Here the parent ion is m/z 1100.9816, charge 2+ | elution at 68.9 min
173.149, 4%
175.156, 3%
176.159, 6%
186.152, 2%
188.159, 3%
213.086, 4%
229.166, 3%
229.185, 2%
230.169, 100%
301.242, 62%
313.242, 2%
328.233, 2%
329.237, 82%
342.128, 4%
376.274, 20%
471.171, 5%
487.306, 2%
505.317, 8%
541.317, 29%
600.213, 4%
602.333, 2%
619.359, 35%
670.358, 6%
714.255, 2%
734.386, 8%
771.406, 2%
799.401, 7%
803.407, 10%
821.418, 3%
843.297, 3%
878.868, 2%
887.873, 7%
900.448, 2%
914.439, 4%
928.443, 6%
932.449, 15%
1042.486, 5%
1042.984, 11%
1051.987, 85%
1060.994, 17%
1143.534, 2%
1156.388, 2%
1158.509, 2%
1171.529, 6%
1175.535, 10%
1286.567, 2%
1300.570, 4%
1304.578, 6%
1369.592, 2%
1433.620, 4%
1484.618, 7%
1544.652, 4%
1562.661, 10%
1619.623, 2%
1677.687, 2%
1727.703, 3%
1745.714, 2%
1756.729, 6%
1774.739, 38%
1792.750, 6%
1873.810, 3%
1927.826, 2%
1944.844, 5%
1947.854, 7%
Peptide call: [+229.1629]-VPDEEENEES[+79.9663]DNEK[+229.1629] (confidence 0.99)
Theoretical neutral mass: 2199.9462 Da
Matched intensity: 84%
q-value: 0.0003
Source protein: DNA topoisomerase 2-alpha (TOP2A, P11388)
What each peak is:
- 213.086: int PD
- 230.169: intact tag
- 301.242: a1
- 329.237: b1
- 342.128: int PDE
- 376.274: y1
- 471.171: int PDEE
- 487.306: y2-H2O
- 505.317: y2
- 541.317: b3
- 600.213: int PDEEE
- 602.333: y3-NH3
- 619.359: y3
- 670.358: b4
- 714.255: int PDEEEN
- 734.386: y4
- 771.406: a5
- 799.401: b5
- 803.407: y5-H3PO4
- 887.873: y13-H3PO4++
- 900.448: a6
- 928.443: b6
- 932.449: y6-H3PO4
- 1042.486: b7
- 1051.987: precursor-H3PO4++
- 1143.534: a8
- 1171.529: b8
- 1175.535: y8-H3PO4
- 1300.570: b9
- 1304.578: y9-H3PO4
- 1369.592: b10-H3PO4
- 1433.620: y10-H3PO4
- 1484.618: b11-H3PO4
- 1562.661: y11-H3PO4
- 1677.687: y12-H3PO4
- 1727.703: b13-H3PO4
- 1774.739: y13-H3PO4

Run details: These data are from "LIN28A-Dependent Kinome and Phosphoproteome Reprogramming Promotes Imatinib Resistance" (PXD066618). This sample is of Homo sapiens origin. Recorded for this sample: material: cells; medium: IMDM with GlutaMAX and 10% fetal bovine serum; extract: pSer/pThr phosphopeptides (Ti4+-IMAC). enzyme=trypsin. Instrument and fragmentation method: Q Exactive Plus, HCD.